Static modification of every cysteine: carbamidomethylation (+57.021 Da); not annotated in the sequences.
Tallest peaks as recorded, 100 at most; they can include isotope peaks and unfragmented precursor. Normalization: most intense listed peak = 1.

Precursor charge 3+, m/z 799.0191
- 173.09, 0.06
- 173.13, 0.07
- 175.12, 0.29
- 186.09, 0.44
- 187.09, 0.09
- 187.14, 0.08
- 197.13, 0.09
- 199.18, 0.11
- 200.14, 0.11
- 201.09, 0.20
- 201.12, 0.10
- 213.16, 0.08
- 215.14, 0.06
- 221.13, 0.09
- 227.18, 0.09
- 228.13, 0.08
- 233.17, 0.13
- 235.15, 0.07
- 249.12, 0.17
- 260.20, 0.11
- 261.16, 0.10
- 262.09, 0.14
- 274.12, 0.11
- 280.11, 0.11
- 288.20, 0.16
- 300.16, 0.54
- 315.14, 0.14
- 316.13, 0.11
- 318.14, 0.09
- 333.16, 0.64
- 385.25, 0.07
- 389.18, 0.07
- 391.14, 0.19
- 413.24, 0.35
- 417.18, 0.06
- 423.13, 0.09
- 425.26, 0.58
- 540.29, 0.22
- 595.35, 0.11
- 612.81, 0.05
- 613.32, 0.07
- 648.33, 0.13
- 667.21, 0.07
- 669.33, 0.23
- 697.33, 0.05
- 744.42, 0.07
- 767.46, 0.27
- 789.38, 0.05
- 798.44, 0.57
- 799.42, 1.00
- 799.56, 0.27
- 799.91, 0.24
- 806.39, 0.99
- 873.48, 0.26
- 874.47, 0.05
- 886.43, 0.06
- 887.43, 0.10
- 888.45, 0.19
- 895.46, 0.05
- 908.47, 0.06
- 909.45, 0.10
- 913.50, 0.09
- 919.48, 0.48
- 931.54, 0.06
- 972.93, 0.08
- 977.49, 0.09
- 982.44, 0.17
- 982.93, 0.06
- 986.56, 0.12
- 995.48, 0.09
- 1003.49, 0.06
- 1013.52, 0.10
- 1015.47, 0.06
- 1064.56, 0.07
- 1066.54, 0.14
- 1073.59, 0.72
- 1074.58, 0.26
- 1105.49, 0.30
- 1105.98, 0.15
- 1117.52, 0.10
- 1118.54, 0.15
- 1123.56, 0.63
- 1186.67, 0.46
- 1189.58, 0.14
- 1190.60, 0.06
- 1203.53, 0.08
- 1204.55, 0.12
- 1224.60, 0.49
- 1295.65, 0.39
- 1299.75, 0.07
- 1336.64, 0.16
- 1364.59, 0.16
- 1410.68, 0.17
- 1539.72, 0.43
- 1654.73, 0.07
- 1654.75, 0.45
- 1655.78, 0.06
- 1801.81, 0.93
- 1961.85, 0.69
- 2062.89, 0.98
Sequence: NAFTCFDEDATGFIHEDHLR (confident, 99%)
Theoretical neutral mass: 2394.0335 Da | Share of listed intensity explained: 52% | Cleavages seen: 18 of 19 | Protein match: Uncharacterized protein isoform X1 (myl9a, A0AC58IJP4) | Position in protein: 106-125 | Species: Danio rerio | Measured neutral mass: 2394.035 Da | Order taken from the database: N1-A2
Explained peaks:
| m/z | ion |
|---|---|
| 173.09 | internal AT |
| 175.12 | y1 |
| 186.09 | b2 |
| 187.09 | b2 isotope |
| 221.13 | internal FT-CO |
| 233.17 | internal FI-CO |
| 249.12 | internal FT |
| 261.16 | internal FI |
| 262.09 | internal TC |
| 288.20 | y2 |
| 315.14 | b3-H2O |
| 316.13 | b3-NH3 |
| 333.16 | b3 |
| 417.18 | b4-NH3 |
| 423.13 | internal CFD |
| 425.26 | y3 |
| 540.29 | y4 |
| 612.81 | y10++ |
| 613.32 | y10++ isotope |
| 648.33 | y11++ |
| 669.33 | y5 |
| 697.33 | y12-NH3++ |
| 806.39 | y6 |
| 919.48 | y7 |
| 1066.54 | y8 |
| 1105.49 | y18++ |
| 1123.56 | y9 |
| 1224.60 | y10 |
| 1295.65 | y11 |
| 1410.68 | y12 |
| 1539.72 | y13 |
| 1654.75 | y14 |
| 1801.81 | y15 |
| 1961.85 | y16 |
| 2062.89 | y17 |

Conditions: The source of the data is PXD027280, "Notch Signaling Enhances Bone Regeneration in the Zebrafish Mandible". The analysed material came from Danio rerio. The sample: material: regenerating mandible tissue. Enzymatic digestion was performed using trypsin. Instrument used: Q Exactive HF. Fragment m/z values are singly charged equivalents where a charge could be assigned, and as recorded otherwise.